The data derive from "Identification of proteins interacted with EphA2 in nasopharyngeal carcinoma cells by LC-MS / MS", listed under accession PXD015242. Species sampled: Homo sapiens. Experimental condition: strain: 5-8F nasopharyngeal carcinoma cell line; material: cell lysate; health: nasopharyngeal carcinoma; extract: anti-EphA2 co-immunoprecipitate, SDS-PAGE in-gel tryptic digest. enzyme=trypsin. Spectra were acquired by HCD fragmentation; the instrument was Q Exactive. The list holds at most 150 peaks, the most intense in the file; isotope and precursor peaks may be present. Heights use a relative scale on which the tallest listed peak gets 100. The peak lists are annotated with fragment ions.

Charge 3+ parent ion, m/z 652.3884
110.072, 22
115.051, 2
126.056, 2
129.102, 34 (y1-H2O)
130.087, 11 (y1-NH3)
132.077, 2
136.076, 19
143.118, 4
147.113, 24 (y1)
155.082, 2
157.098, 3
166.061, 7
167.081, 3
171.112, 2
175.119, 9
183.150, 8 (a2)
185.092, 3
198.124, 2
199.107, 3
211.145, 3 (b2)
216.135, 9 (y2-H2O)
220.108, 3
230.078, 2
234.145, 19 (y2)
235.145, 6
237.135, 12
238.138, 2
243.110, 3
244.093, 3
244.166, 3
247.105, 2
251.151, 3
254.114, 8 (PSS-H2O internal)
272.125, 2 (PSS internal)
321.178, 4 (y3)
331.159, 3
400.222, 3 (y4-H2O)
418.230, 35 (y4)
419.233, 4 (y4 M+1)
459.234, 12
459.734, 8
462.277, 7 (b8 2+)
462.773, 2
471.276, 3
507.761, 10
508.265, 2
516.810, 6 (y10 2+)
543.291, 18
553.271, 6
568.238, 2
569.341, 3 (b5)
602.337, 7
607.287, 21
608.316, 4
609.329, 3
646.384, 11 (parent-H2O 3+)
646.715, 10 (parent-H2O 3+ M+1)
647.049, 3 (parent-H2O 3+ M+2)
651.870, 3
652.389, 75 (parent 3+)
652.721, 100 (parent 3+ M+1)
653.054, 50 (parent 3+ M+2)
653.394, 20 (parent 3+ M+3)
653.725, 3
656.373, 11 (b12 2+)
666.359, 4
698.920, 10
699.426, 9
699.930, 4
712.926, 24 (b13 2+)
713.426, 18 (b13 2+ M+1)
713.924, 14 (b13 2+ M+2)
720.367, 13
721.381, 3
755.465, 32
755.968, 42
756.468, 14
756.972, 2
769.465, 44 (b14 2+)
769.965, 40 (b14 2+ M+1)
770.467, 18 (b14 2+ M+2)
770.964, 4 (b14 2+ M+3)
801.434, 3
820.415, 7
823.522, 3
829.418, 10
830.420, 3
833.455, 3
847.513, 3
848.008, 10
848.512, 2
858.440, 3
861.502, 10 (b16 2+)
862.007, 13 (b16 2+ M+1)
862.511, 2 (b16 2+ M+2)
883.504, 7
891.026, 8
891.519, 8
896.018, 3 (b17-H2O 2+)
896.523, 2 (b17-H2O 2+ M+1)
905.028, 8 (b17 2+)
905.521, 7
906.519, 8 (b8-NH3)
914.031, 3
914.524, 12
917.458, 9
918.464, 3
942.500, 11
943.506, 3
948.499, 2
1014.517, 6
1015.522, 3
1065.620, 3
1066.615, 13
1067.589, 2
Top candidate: LPTTRPTRPPPPLIPSSK
Conf.: 99%
Modifications: none
Elemental formula: C89H151N25O24
Theoretical neutral mass: 1954.1364 Da
Precursor error: +3.6 ppm
Protein: Nuclear receptor corepressor 1 (NCOR1, O75376)
Location: 1024-1041
Neutral mass: 1954.143 Da
Stretches of unproven order: L1-P2, T3-R5, P6-R8